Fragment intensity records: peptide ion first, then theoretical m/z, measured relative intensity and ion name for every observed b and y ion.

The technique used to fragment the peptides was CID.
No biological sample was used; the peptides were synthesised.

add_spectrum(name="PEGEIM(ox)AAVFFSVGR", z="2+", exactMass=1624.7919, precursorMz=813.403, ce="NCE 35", mz=[232.14, 284.12, 331.21, 406.23, 413.17, 418.24, 441.75, 477.26, 526.25, 550.78, 565.31, 607.32, 673.29, 700.36, 712.38, 744.32, 764.88, 815.36, 882.48, 914.43, 953.52, 1061.50, 1100.56, 1208.57, 1213.64, 1295.60, 1342.68, 1394.67, 1399.70, 1451.69], intensity=[27, 95, 54, 27, 230, 310, 40, 27, 297, 27, 459, 67, 189, 216, 999, 243, 135, 13, 621, 419, 635, 283, 823, 162, 405, 27, 40, 40, 405, 67], ann=["y(2)", "b(3)", "y(3)", "y(7)^2", "b(4)", "y(4)", "y(8)^2", "y(9)^2", "b(5)", "y(10)^2", "y(5)", "y(11)^2", "b(6)", "y(13)^2", "y(6)", "b(7)", "y(14)^2", "b(8)", "y(8)", "b(9)", "y(9)", "b(10)", "y(10)", "b(11)", "y(11)", "b(12)", "y(12)", "b(13)", "y(13)", "b(14)"])

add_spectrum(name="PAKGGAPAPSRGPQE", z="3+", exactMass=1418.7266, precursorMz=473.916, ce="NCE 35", mz=[148.06, 169.10, 276.12, 290.17, 297.19, 325.68, 354.21, 373.17, 374.21, 385.69, 417.73, 430.19, 482.27, 495.78, 524.29, 572.81, 579.32, 586.29, 626.33, 636.84, 650.36, 661.84, 673.33, 770.38, 841.42], intensity=[30, 20, 50, 90, 20, 599, 10, 10, 60, 999, 20, 30, 90, 40, 40, 50, 10, 20, 20, 380, 509, 20, 60, 430, 20], ann=["y(1)", "b(2)", "y(2)", "b(7)^2", "b(3)", "b(8)^2", "b(4)", "y(3)", "b(9)^2", "y(7)^2", "b(10)^2", "y(4)", "b(6)", "b(11)^2", "b(12)^2", "b(13)^2", "b(7)", "y(5)", "y(13)^2", "b(14)^2", "b(8)", "y(14)^2", "y(6)", "y(7)", "y(8)"])

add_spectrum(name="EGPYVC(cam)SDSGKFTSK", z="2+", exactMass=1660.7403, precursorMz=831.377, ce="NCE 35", mz=[335.19, 482.26, 546.26, 558.75, 608.29, 610.36, 667.38, 706.29, 738.35, 754.41, 766.86, 869.44, 908.35, 956.47, 1116.50, 1180.49, 1215.57, 1428.61], intensity=[71, 143, 143, 36, 71, 71, 71, 71, 535, 392, 535, 107, 107, 285, 999, 71, 214, 36], ann=["y(3)", "y(4)", "b(5)", "y(10)^2", "y(11)^2", "y(5)", "y(6)", "b(6)", "y(13)^2", "y(7)", "y(14)^2", "y(8)", "b(8)", "y(9)", "y(10)", "b(11)", "y(11)", "b(13)"])

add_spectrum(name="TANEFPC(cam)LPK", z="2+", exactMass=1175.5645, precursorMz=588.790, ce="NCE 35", mz=[173.09, 244.17, 287.14, 307.67, 357.25, 381.20, 416.18, 445.73, 502.75, 517.28, 538.27, 563.25, 614.33, 660.30, 761.40, 820.33, 890.44, 933.41, 1004.49, 1030.47], intensity=[20, 320, 40, 10, 110, 30, 180, 30, 569, 60, 40, 290, 999, 30, 719, 110, 170, 140, 240, 40], ann=["b(2)", "y(2)", "b(3)", "y(5)^2", "y(3)", "y(6)^2", "b(4)", "y(7)^2", "y(8)^2", "y(4)", "y(9)^2", "b(5)", "y(5)", "b(6)", "y(6)", "b(7)", "y(7)", "b(8)", "y(8)", "b(9)"])

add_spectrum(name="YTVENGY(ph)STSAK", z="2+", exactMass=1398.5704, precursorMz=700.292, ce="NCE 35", mz=[218.15, 265.12, 305.18, 364.19, 406.23, 454.18, 493.23, 518.70, 568.24, 607.27, 618.76, 664.29, 736.29, 793.31, 907.32, 994.36, 1036.40, 1095.40, 1135.47, 1182.44, 1236.51, 1253.47], intensity=[30, 130, 40, 30, 40, 30, 380, 50, 539, 90, 120, 40, 170, 679, 999, 10, 529, 10, 490, 20, 40, 20], ann=["y(2)", "b(2)", "y(3)", "b(3)", "y(4)", "y(8)^2", "b(4)", "y(9)^2", "y(10)^2", "b(5)", "y(11)^2", "b(6)", "y(6)", "y(7)", "b(7)", "b(8)", "y(9)", "b(9)", "y(10)", "b(10)", "y(11)", "b(11)"])

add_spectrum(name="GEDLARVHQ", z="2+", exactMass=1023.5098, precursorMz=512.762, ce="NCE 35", mz=[147.08, 187.07, 270.16, 284.14, 302.10, 321.66, 362.22, 383.20, 415.18, 419.73, 439.73, 484.25, 486.22, 539.30, 610.34, 642.32, 723.43, 741.39, 838.45, 878.45], intensity=[70, 90, 20, 240, 210, 10, 390, 90, 40, 589, 999, 100, 90, 170, 450, 200, 110, 420, 170, 859], ann=["y(1)", "b(2)", "y(4)^2", "y(2)", "b(3)", "b(6)^2", "y(6)^2", "y(3)", "b(4)", "y(7)^2", "b(8)^2", "y(8)^2", "b(5)", "y(4)", "y(5)", "b(6)", "y(6)", "b(7)", "y(7)", "b(8)"])

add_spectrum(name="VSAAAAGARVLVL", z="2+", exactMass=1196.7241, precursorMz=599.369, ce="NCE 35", mz=[231.17, 344.25, 378.21, 400.22, 427.75, 443.32, 470.80, 471.26, 484.29, 528.28, 533.82, 670.46, 727.48, 755.42, 798.52, 854.48, 869.56, 967.57, 1066.64], intensity=[130, 20, 20, 20, 70, 40, 30, 50, 460, 20, 999, 30, 100, 80, 60, 110, 30, 430, 30], ann=["y(2)", "y(3)", "b(9)^2", "b(5)", "b(10)^2", "y(4)", "y(10)^2", "b(6)", "b(11)^2", "b(7)", "b(12)^2", "y(6)", "y(7)", "b(9)", "y(8)", "b(10)", "y(9)", "b(11)", "b(12)"])

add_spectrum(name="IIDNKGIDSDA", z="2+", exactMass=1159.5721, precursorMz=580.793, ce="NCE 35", mz=[205.08, 227.18, 292.11, 342.20, 407.14, 410.20, 435.24, 456.25, 467.71, 478.76, 520.22, 524.25, 536.27, 641.36, 705.34, 754.45, 819.38, 869.47, 934.41, 956.50, 1047.50, 1071.53], intensity=[50, 170, 50, 70, 170, 20, 50, 40, 30, 60, 40, 90, 889, 30, 50, 370, 130, 180, 999, 110, 50, 20], ann=["y(2)", "b(2)", "y(3)", "b(3)", "y(4)", "y(8)^2", "b(8)^2", "b(4)", "y(9)^2", "b(9)^2", "y(5)", "y(10)^2", "b(10)^2", "b(6)", "y(7)", "b(7)", "y(8)", "b(8)", "y(9)", "b(9)", "y(10)", "b(10)"])

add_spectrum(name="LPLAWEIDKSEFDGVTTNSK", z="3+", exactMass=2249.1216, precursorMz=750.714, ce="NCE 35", mz=[234.14, 324.23, 325.18, 348.19, 395.27, 449.24, 484.74, 533.80, 550.28, 577.32, 581.34, 592.78, 641.84, 649.35, 656.82, 706.37, 710.39, 714.34, 715.37, 770.88, 772.89, 801.40, 821.40, 823.47, 835.40, 850.93, 901.45, 928.44, 938.50, 951.98, 963.96, 968.47, 1009.00, 1020.50, 1052.52, 1066.59, 1069.03, 1097.51, 1153.63, 1184.54, 1282.67, 1312.64, 1427.66, 1429.74], intensity=[20, 70, 30, 50, 150, 180, 110, 10, 609, 40, 200, 20, 270, 140, 160, 729, 250, 440, 240, 260, 509, 90, 480, 200, 450, 300, 60, 999, 170, 30, 829, 470, 20, 759, 40, 90, 120, 80, 20, 90, 100, 20, 20, 20], ann=["y(2)", "b(3)", "y(6)^2", "y(3)", "b(4)", "y(4)", "y(9)^2", "b(9)^2", "y(5)", "b(10)^2", "b(5)", "y(11)^2", "b(11)^2", "y(6)", "y(12)^2", "y(7)", "b(6)", "y(13)^2", "b(12)^2", "y(14)^2", "b(13)^2", "b(14)^2", "y(8)", "b(7)", "y(15)^2", "b(15)^2", "b(16)^2", "y(16)^2", "b(8)", "b(17)^2", "y(17)^2", "y(9)", "b(18)^2", "y(18)^2", "b(19)^2", "b(9)", "y(19)^2", "y(10)", "b(10)", "y(11)", "b(11)", "y(12)", "y(13)", "b(12)"])

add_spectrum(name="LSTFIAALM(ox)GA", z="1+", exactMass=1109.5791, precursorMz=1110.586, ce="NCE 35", mz=[407.20, 478.23, 549.27, 562.32, 633.36, 704.40, 809.42, 817.48, 910.47, 964.52, 997.50, 1021.54], intensity=[40, 120, 140, 10, 110, 360, 20, 360, 50, 699, 50, 999], ann=["y(4)", "y(5)", "y(6)", "b(5)", "b(6)", "b(7)", "y(8)", "b(8)", "y(9)", "b(9)", "y(10)", "b(10)"])

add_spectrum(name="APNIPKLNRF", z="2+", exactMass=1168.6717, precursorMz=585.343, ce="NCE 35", mz=[166.09, 283.14, 367.73, 387.73, 396.22, 436.23, 444.28, 493.28, 501.30, 502.80, 549.31, 621.37, 677.41, 774.46, 887.55, 1001.59, 1004.60], intensity=[10, 70, 200, 60, 130, 30, 60, 80, 100, 190, 220, 20, 40, 999, 160, 50, 50], ann=["y(1)", "b(3)", "b(7)^2", "y(6)^2", "b(4)", "y(3)", "y(7)^2", "b(5)", "y(8)^2", "b(9)^2", "y(4)", "b(6)", "y(5)", "y(6)", "y(7)", "y(8)", "b(9)"])

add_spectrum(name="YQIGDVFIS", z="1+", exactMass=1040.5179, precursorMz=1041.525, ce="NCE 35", mz=[405.21, 577.26, 637.32, 676.33, 750.40, 823.40, 936.48], intensity=[20, 70, 20, 230, 160, 440, 999], ann=["b(3)", "b(5)", "y(6)", "b(6)", "y(7)", "b(7)", "b(8)"])

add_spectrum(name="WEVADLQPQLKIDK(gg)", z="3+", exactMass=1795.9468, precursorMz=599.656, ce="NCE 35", mz=[261.16, 316.13, 376.18, 415.20, 429.76, 478.28, 486.23, 489.27, 542.31, 617.36, 656.37, 691.89, 711.39, 714.35, 730.45, 741.42, 768.91, 805.94, 842.40, 858.50, 955.56, 1067.52], intensity=[110, 190, 30, 70, 40, 999, 30, 20, 70, 40, 50, 180, 30, 90, 50, 480, 150, 40, 200, 20, 320, 20], ann=["y(1)", "b(2)", "y(2)", "b(3)", "y(6)^2", "y(7)^2", "b(4)", "y(3)", "y(8)^2", "y(4)", "y(10)^2", "y(11)^2", "b(12)^2", "b(6)", "y(5)", "y(12)^2", "b(13)^2", "y(13)^2", "b(7)", "y(6)", "y(7)", "b(9)"])

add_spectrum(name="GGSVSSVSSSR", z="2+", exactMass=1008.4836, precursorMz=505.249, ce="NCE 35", mz=[202.08, 262.15, 301.15, 311.66, 349.18, 355.18, 388.18, 404.71, 436.22, 448.23, 475.21, 476.74, 535.28, 574.28, 622.32, 661.32, 709.35, 748.35, 808.42], intensity=[40, 180, 200, 10, 360, 30, 170, 40, 779, 190, 170, 90, 310, 260, 460, 150, 999, 330, 60], ann=["b(3)", "y(2)", "b(4)", "y(6)^2", "y(3)", "y(7)^2", "b(5)", "y(8)^2", "y(4)", "y(9)^2", "b(6)", "y(10)^2", "y(5)", "b(7)", "y(6)", "b(8)", "y(7)", "b(9)", "y(8)"])